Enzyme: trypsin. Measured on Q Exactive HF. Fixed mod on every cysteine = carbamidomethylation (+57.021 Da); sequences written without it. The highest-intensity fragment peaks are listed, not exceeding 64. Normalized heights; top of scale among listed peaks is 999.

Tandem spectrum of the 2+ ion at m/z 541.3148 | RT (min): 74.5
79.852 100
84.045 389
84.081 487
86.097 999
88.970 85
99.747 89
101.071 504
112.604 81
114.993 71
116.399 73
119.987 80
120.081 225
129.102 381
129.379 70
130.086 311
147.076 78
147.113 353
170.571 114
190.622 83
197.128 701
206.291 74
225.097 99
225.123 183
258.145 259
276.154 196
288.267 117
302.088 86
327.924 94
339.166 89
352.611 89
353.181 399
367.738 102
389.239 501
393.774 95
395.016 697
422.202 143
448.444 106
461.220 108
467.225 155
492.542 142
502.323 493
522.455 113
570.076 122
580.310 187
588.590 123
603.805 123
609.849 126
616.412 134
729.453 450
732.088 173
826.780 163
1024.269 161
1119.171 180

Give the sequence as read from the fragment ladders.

Given a precursor m/z of 541.3148 and a charge of 2+, the neutral mass equals 1080.615 Da.

y series from the C-terminal end, starting value H2O + H+ (19.018):
y1 147.113: +128.095 = K
y2 276.154: +129.041 = E
y3 389.239: +113.085 = L/I
y4 502.323: +113.084 = L/I
y6 729.453: +227.130 = perhaps A + R, or L/I + N, or Q + V (order unknown)
Step from the final y ion to the whole peptide (MH+): 352.17 = residues left unassigned

Reading the b ions from the N-terminus, with a proton (1.007) as the start:
b ion 225.123: +224.116 = residues left unassigned
b ion 353.181: +128.058 = Q
b ion 467.225: +114.044 = N
b ion 580.310: +113.085 = L/I

So far the sequence reads [gap 224.116]QNLLLEK, with masses in place of the unread parts. I and L are not distinguished.

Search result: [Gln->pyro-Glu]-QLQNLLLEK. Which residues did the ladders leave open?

- [Gln->pyro-Glu]-QL: calculated 224.116, observed 224.116
Total: 1080.618 Da calculated, 1080.615 Da from the precursor.

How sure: secure, 99%
Ion assignments:
147.113: y1
276.154: y2
389.239: y3
502.323: y4
729.453: y6
225.123: b2
353.181: b3
467.225: b4
580.310: b5
129.102: y1-H2O
130.086: y1-NH3
258.145: y2-H2O
84.045: a1
197.128: a2
84.081: imm. K-NH3
86.097: imm. L/I
101.071: imm. Q